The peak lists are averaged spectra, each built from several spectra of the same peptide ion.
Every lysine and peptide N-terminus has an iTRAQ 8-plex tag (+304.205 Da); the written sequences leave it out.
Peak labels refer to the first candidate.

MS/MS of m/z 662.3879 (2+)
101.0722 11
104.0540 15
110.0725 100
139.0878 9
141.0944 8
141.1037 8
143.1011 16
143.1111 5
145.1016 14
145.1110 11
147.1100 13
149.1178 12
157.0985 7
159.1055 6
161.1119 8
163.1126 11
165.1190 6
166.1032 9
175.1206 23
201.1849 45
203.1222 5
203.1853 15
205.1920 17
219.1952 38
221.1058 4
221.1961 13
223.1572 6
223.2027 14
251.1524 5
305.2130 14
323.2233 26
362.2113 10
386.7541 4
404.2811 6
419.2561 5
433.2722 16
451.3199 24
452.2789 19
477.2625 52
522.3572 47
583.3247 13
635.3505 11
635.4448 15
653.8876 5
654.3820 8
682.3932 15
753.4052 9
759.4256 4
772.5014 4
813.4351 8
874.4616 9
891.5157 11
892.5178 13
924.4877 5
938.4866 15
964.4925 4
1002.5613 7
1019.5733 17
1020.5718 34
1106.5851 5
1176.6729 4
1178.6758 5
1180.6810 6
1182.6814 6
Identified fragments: 175.1206: y1 +R | 891.5157: y8 | 433.2722: b1 +Q | 1002.5613: b7 | 759.4256: y6-H2O | 874.4616: y8-NH3 | 653.8876: precursor-NH3++ | 101.0722: imm Q | 305.2130: whole tag | 892.5178: y8 13C
Putative IDs:
1) QGGTLQLFR [0.90]
Elemental formula: C52[13C]7H98N17[15N]O16
Cleavages seen: 3 of 8
Protein's organism: Escherichia coli
Residues the ladder does not order: G2-L7

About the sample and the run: The sample originates from Escherichia coli. Fragmentation: HCD.